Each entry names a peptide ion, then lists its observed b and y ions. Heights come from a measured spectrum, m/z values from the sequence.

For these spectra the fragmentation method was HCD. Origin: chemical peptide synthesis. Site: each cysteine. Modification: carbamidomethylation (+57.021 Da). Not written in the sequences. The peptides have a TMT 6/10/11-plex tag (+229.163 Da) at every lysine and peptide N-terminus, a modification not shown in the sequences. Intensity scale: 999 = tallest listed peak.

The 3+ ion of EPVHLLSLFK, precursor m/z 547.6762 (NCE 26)
346.700 959 b4++
359.213 10 b1
376.276 210 y1
403.242 999 b5++
418.776 10 y5++
459.784 609 b6++
475.318 20 y6++
503.300 440 b7++
523.344 619 y2
543.847 30 y7++
555.334 160 b3
559.842 110 b8++
633.376 80 b9++
636.428 230 y3
692.393 130 b4
723.460 719 y4
805.477 20 b5
836.544 390 y5
949.628 80 y6

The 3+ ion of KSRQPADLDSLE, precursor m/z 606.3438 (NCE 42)
148.060 458 y1
261.145 125 y2
294.218 21 b1++
337.734 21 b2++
415.784 198 b3++
479.814 83 b4++
528.340 21 b5++
563.858 83 b6++
587.428 42 b1
621.372 999 b7++
677.914 83 b8++
735.427 708 b9++
778.943 52 b10++
830.561 21 b3
1241.737 21 b7

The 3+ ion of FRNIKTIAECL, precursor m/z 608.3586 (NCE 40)
132.102 474 y1
267.173 172 b2++
292.133 999 y2
324.195 242 b3++
377.239 121 b1
559.366 404 b5++
609.890 706 b6++
666.432 757 b7++
701.950 838 b8++
760.467 192 b4
766.472 686 b9++

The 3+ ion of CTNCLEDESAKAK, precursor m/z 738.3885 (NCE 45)
376.276 899 y1
390.201 999 b1
402.789 80 y3++
438.308 60 y4++
447.313 759 y2
481.824 130 y5++
491.249 390 b2
546.345 240 y6++
603.858 40 y7++
605.291 639 b3
765.322 649 b4
804.571 150 y3
875.608 90 y4
878.406 240 b5
962.640 90 y5
1007.449 190 b6
1091.682 80 y6
1122.476 430 b7
1206.709 50 y7
1251.518 120 b8
1335.752 50 y8
1338.550 80 b9
1409.587 60 b10

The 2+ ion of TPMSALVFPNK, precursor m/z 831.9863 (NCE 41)
331.218 659 b1
376.276 360 y1
428.271 10 b2
490.319 140 y2
559.311 110 b3
587.371 999 y3
618.355 70 y9++
646.343 250 b4
717.380 460 b5
734.440 420 y4
830.464 430 b6
833.508 90 y5
929.533 180 b7
946.592 40 y6
1017.629 20 y7
1076.601 40 b8
1104.661 20 y8
1332.755 20 y10

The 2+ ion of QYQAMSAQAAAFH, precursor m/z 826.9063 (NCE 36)
156.077 999 y1
303.145 230 y2
358.180 30 y7++
358.229 170 b1
374.182 90 y3
445.219 30 y4
521.292 110 b2
649.351 240 b3
720.388 350 b4
851.428 270 b5
938.460 190 b6
1009.497 150 b7
1137.556 130 b8
1208.593 110 b9
1279.630 90 b10
1350.667 40 b11

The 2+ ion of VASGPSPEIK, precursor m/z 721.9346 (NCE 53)
329.239 999 b1
376.276 370 y1
400.276 509 b2
487.308 300 b3
489.360 190 y2
544.329 260 b4
618.402 30 y3
641.382 20 b5
715.455 70 y4
728.414 50 b6

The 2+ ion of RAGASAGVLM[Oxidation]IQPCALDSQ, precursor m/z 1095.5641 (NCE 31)
147.076 107 y1
234.108 183 y2
349.135 54 y3
386.271 86 b1
457.308 43 b2
462.219 54 y4
506.809 43 b9++
514.330 32 b3
533.257 75 y5
580.326 118 b10++
585.367 54 b4
636.868 64 b11++
672.399 54 b5
693.287 21 y6
700.898 279 b12++
743.436 75 b6
749.424 11 b13++
790.340 999 y7
800.458 32 b7
829.439 75 b14++
864.958 97 b15++
899.526 172 b8
918.399 86 y8
921.500 75 b16++
979.013 150 b17++
1012.610 215 b9
1022.529 32 b18++
1159.646 86 b10
1272.730 150 b11
1400.788 398 b12

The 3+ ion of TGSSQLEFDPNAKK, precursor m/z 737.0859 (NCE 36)
331.218 40 b1
376.276 60 y1
388.239 20 b2
402.789 30 y3++
459.810 20 y4++
475.271 30 b3
508.337 999 y5++
562.303 30 b4
565.850 20 y6++
639.385 20 y7++
690.362 80 b5
733.534 10 y2
803.446 30 b6
932.489 40 b7
1015.666 50 y5
1079.557 10 b8
1194.584 110 b9

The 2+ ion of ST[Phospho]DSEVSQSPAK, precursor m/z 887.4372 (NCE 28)
317.202 130 b1
376.276 549 y1
498.216 549 b2
544.366 999 y3
613.243 779 b3
631.398 400 y4
700.275 70 b4
759.456 170 y5
846.488 719 y6
928.386 340 b6
945.557 410 y7
1074.599 200 y8
1161.631 779 y9
1230.509 110 b9
1276.658 789 y10

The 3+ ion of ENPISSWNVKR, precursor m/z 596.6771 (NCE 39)
175.119 400 y1
316.226 40 y3++
359.213 350 b1
373.248 30 y4++
466.287 40 y5++
473.256 999 b2
509.803 40 y6++
532.377 30 y2
553.319 70 y7++
570.308 80 b3
609.861 40 y8++
631.445 10 y3
658.388 350 y9++
683.393 130 b4
715.409 210 y10++
745.488 50 y4
770.425 80 b5
807.456 150 b10++
857.457 90 b6
931.568 40 y5
1018.600 40 y6
1043.536 10 b7
1105.632 110 y7
1157.579 40 b8
1218.716 20 y8
1256.647 20 b9
1315.768 40 y9